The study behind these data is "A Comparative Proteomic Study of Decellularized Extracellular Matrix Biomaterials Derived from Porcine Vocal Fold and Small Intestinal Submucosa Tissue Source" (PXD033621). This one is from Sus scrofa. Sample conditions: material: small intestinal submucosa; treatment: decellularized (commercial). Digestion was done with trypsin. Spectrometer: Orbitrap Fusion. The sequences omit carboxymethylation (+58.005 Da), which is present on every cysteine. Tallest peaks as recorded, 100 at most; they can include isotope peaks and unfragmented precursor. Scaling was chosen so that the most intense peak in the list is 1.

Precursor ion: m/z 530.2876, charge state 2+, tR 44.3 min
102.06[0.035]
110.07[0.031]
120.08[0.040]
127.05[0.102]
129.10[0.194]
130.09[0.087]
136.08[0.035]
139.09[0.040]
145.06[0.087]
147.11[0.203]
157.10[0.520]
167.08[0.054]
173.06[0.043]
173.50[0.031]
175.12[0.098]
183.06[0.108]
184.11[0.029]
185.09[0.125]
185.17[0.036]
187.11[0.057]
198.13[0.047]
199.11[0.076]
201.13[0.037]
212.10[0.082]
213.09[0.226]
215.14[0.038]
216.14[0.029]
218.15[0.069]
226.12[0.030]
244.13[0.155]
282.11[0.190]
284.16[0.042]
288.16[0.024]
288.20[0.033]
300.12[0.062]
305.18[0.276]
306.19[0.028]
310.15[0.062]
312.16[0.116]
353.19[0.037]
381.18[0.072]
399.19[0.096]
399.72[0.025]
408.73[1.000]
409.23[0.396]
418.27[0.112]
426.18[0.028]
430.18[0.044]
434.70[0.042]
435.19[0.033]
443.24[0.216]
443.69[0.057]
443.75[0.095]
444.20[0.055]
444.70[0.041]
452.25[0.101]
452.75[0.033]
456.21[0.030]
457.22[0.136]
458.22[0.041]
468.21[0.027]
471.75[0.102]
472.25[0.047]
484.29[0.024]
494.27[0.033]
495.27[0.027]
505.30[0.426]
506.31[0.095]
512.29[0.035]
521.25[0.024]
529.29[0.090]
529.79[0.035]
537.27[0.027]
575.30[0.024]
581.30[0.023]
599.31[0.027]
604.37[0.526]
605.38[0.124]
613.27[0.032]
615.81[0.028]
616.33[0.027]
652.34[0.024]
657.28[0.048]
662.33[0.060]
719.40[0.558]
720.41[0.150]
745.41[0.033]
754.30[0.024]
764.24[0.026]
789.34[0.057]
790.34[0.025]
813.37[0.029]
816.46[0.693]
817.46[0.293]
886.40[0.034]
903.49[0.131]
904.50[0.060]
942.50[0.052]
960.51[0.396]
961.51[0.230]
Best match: VGSPDVSISAK
Estimated probability: 99%
Close rivals: none close
Elemental formula: C45H78N12O17
Calculated monoisotopic mass: 1058.5608 Da
Error: -0.1 ppm
Bonds covered: 10 of 10
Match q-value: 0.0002
Neutral mass: 1058.561 Da
Residues the ladder does not order: none
Ions assigned: 127.05 is internal GS-H2O; 129.10 is a2; 130.09 is y1-NH3; 139.09 is b2-H2O; 145.06 is internal GS; 147.11 is y1; 157.10 is b2; 167.08 is internal SP-H2O; 185.09 is internal SP; 187.11 is internal VS; 201.13 is y2-NH3; 213.09 is internal PD; 216.14 is a3; 218.15 is y2; 226.12 is b3-H2O; 244.13 is b3; 282.11 is internal SPD-H2O; 288.16 is y3-NH3; 300.12 is internal SPD; 305.18 is y3; 306.19 is y3 M+1; 312.16 is internal PDV; 399.19 is internal SPDV; 399.72 is y8-H2O^2+; 408.73 is y8^2+; 409.23 is y8^2+ M+1; 418.27 is y4; 443.24 is y9-H2O^2+; 443.75 is y9-H2O^2+ M+1; 452.25 is y9^2+; 452.75 is y9^2+ M+1; 456.21 is b5; 471.75 is y10-H2O^2+; 472.25 is y10-H2O^2+ M+1; 505.30 is y5; 506.31 is y5 M+1; 537.27 is b6-H2O; 599.31 is internal PDVSIS; 604.37 is y6; 605.38 is y6 M+1; 719.40 is y7; 720.41 is y7 M+1; 816.46 is y8; 817.46 is y8 M+1; 903.49 is y9; 904.50 is y9 M+1; 942.50 is y10-H2O; 960.51 is y10; 961.51 is y10 M+1